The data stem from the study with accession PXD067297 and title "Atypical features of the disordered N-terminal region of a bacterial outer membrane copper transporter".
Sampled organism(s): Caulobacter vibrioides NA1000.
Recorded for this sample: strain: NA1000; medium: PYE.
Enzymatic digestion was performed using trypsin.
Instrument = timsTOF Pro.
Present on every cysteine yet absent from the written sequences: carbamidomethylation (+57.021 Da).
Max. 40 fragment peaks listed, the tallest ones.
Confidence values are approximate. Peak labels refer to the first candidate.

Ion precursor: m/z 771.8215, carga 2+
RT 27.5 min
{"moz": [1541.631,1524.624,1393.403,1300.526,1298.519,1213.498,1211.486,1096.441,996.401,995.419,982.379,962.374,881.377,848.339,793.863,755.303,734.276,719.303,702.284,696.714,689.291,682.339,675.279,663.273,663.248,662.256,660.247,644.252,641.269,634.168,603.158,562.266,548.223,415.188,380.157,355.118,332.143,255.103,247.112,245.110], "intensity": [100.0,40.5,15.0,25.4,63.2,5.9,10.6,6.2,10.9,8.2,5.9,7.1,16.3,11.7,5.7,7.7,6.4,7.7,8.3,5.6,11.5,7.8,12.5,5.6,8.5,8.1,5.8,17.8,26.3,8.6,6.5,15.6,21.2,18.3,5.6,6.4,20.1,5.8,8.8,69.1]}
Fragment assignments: y2+ +PE = 245.110, y3+ +S = 332.143, y5+ +TD = 548.223, y6+ +N = 662.256, b4+ = 415.188, b5+ +F = 562.266, b8+ +DGF = 881.377, b9+ +N = 995.419, b10+ +T = 1096.441, b11+ +D = 1211.486, b12+ +S = 1298.519, y6-H2O+ = 644.252, y8-H2O+ = 848.339, b6-NH3+ = 660.247, b13-H2O++ = 689.291
Rank 1: GKNDFDGFNTDSPE
P(correct): 90%
Mods: none
Formula: C65H91N17O27
Monoisotopic mass: 1541.6270 Da
Bonds covered: 7 of 13
Protein match: Vitamin B12 receptor (CCNA_01826, A0A0H3C7I0)
Residues: 256-269
Species: Caulobacter vibrioides
Observed mass: 1541.628 Da
Termini: one end was not made by the enzyme
Residues the ladder does not order: G1-D4, D6-F8, P13-E14